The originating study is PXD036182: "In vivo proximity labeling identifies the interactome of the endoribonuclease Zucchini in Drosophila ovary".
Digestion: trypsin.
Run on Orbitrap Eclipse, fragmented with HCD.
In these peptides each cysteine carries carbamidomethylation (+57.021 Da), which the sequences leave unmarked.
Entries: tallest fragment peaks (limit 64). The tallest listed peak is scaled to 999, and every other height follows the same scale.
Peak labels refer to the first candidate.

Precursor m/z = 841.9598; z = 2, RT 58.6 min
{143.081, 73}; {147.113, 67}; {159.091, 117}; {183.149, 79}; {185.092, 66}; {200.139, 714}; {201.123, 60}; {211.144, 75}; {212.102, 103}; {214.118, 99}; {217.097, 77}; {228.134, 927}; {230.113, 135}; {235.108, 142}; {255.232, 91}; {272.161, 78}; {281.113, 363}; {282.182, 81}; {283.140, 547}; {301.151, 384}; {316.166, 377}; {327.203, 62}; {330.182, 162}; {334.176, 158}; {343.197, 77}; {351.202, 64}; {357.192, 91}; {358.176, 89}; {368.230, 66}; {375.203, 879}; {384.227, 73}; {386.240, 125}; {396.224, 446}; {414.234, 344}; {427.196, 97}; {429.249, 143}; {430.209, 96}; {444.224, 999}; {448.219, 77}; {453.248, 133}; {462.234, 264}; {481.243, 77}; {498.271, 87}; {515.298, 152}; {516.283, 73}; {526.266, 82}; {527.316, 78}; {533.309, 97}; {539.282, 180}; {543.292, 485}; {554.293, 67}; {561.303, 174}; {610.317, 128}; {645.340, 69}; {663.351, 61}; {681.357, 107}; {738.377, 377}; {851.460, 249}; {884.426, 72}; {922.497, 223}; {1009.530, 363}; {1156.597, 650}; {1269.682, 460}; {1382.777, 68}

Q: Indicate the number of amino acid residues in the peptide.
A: The peptide is 18 residues long.

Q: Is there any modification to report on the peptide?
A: No modifications to list.

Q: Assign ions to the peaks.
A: y1 +K at 147.113, y5 at 539.282, y6 +A at 610.317, y7 +A at 681.357, y8 +G at 738.377, y9 +L at 851.460, y10 +A at 922.497, y11 +S at 1009.530, y12 +F at 1156.597, y13 +I at 1269.682, y14 +I at 1382.777, b2 +AA at 143.081, b3 +S at 230.113, b4 +A at 301.151, b5 +I at 414.234, b6 +I at 527.316, y2-H2O at 200.139, y2-NH3 at 201.123, y7-H2O at 663.351, b3-H2O at 212.102, b4-H2O at 283.140, b5-H2O at 396.224, a5 at 386.240, internal-SAI at 272.161, internal-ASAI at 343.197

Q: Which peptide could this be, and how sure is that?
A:
1. AASAIIFSALGAAYGTAK	high, 99%

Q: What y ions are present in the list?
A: y1, y5, y6, y7, y8, y9, y10, y11, y12, y13 and y14.